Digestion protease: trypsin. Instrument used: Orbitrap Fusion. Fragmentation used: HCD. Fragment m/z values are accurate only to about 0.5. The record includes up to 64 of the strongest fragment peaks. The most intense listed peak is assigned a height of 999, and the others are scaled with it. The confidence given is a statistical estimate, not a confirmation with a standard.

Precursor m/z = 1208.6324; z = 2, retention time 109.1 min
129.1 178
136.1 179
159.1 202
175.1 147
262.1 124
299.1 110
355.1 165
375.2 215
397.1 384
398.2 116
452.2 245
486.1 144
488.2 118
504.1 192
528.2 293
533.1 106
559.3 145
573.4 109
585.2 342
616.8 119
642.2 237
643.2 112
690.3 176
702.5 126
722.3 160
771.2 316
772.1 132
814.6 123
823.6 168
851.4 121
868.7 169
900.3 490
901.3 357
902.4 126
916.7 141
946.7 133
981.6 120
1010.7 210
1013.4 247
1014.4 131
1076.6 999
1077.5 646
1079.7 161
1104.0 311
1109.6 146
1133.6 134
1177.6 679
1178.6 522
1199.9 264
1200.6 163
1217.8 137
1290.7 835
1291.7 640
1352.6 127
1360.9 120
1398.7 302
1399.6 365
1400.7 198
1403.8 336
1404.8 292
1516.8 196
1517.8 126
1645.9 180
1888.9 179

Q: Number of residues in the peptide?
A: The peptide has 21 residues.

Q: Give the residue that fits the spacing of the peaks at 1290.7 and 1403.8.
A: The separation is 113.1, consistent with leucine or isoleucine (L/I) at residue mass 113.1.

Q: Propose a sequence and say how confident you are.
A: (pyro)-QVWMGGEELILTPKEYALLSR
Est. probability: 0.99

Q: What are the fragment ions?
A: y9 at 1076.6, y11 at 1290.7, y10 at 1177.6, y9 M+1 at 1077.5, y11 M+1 at 1291.7, y10 M+1 at 1178.6, b8 at 900.3, b3 at 397.1, b8 M+1 at 901.3, b5 at 585.2, y12 at 1403.8, b7 at 771.2, y19 2+ at 1104.0, b4 at 528.2, y12 M+1 at 1404.8, precursor-H2O 2+ at 1199.9, b9 at 1013.4, b6 at 642.2, y3 at 375.2, y18 2+ at 1010.7, imm(W) at 159.1, y13 at 1516.8, y14 at 1645.9, y17 at 1888.9, imm(Y) at 136.1, y14 2+ at 823.6, y6 at 722.3, y1 at 175.1, y5 at 559.3, y16 2+ at 916.7, b7 M+1 at 772.1, b9 M+1 at 1014.4, y12 2+ at 702.5, y13 M+1 at 1517.8, y2 at 262.1, y14-H2O 2+ at 814.6, y7 at 851.4, y4 at 488.2, b3 M+1 at 398.2, b6 M+1 at 643.2

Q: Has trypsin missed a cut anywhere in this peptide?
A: The sequence shows 1: after K14.